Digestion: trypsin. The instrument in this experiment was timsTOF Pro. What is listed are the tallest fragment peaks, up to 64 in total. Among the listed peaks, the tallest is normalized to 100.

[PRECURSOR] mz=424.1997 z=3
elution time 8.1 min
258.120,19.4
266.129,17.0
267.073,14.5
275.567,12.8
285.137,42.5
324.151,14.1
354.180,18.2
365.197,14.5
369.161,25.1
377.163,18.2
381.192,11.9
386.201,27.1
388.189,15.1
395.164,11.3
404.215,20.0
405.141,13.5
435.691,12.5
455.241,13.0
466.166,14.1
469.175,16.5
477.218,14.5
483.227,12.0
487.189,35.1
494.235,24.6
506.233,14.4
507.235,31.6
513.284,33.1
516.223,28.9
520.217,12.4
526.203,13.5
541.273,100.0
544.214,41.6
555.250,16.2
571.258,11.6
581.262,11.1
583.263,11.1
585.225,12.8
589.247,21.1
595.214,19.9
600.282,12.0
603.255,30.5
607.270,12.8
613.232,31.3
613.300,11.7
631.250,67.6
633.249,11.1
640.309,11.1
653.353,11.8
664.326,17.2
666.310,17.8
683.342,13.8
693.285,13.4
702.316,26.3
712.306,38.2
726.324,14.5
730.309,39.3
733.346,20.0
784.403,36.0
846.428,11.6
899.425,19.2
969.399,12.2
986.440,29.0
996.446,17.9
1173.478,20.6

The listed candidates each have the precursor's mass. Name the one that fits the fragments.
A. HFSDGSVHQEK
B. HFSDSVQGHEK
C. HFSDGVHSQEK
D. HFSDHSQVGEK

Answer: A
Matching b and y ions: 10 for A, 5 for B, 7 for C and 5 for D.

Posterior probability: 0.99
Assignments: b2 285.137; y3-H2O 386.201; y3 404.215; b4-H2O 469.175; b4 487.189; internal VHQE 494.235; a5 516.223; b5-H2O 526.203; y4 541.273; b5 544.214; a6 603.255; b6-H2O 613.232; b6 631.250; b7-H2O 712.306; b7 730.309; y7 784.403; y8 899.425; y9 986.440